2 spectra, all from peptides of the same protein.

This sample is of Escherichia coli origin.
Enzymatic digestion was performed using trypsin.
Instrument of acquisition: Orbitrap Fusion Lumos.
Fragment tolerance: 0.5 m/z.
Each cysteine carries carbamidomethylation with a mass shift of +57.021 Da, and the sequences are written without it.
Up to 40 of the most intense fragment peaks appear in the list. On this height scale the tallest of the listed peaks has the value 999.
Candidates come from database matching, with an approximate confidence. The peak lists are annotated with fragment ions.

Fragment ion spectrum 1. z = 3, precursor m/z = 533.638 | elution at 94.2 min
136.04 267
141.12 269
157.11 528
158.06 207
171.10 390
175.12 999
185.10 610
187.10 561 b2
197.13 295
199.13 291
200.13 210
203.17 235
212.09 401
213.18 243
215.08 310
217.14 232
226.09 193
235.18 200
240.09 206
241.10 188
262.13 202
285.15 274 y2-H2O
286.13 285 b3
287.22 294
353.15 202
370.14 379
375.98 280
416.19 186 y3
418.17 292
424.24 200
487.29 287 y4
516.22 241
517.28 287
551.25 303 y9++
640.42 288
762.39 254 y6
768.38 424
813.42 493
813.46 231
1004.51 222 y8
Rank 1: ADVVLPNQFQALRK
Chance of being right: 0.99

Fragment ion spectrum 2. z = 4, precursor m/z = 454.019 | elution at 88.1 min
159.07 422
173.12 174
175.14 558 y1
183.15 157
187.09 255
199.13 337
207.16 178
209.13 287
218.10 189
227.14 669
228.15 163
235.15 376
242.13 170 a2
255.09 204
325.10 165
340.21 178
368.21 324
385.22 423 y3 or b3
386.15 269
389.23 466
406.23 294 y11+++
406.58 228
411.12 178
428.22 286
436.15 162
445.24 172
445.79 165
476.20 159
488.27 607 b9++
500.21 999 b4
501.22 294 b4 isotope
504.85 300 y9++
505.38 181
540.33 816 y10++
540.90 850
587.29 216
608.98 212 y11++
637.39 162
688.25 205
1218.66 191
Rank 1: RIDDPHAAVAILRPLR
Chance of being right: 0.99

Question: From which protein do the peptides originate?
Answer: Probable cyclic di-GMP phosphodiesterase PdeK (pdeK, P37649).

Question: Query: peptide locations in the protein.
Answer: ADVVLPNQFQALRK (85-98), RIDDPHAAVAILRPLR (540-555).

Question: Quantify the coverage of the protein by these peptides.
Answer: The sequence coverage is 30 of 662 residues, equal to 5%.